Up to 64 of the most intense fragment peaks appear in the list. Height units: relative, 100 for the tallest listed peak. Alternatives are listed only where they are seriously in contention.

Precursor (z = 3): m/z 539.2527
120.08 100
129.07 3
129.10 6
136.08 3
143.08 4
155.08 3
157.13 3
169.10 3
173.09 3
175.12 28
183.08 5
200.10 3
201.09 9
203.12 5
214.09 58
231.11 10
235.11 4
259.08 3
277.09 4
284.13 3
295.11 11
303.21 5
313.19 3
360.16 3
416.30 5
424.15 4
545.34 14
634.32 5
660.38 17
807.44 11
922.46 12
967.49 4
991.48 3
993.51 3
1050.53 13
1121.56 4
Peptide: FM[+15.9949]EAAGADFDELKR
Confidence in the match: 99%
PTMs: oxidation on M2
Chemical formula: C70H106N18O24S
Calculated monoisotopic mass: 1614.7348 Da
Explained intensity: 73%
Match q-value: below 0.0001
Precursor neutral mass: 1614.736 Da
Residues the ladder does not order: F1-M2
Fragment assignments: 120.08 (imm(F)), 175.12 (y1+), 660.38 (y5+), 545.34 (y4+), 1050.53 (y9+), 922.46 (y7+), 295.11 (b2+), 807.44 (y6+), 231.11 (b2-CH4SO+), 201.09 (internal-EA), 416.30 (y3+), 303.21 (y2+), 183.08 (internal-EA-H2O), 143.08 (internal-AA), 1121.56 (y10+), 277.09 (internal-M[+15.9949]E), 424.15 (b3+), 993.51 (y8+), 173.09 (internal-EA-CO), 129.07 (internal-AG), 360.16 (b3-CH4SO+), 200.10 (internal-AAG), 259.08 (internal-M[+15.9949]E-H2O)

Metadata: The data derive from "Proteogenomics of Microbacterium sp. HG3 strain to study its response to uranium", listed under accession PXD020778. The sample derives from Microbacterium sp. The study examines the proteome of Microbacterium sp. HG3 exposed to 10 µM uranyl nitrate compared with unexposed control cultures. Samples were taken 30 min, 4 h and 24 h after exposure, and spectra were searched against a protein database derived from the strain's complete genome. Sample conditions: strain: HG3. Protein digestion was performed with trypsin. Spectra from Q Exactive HF.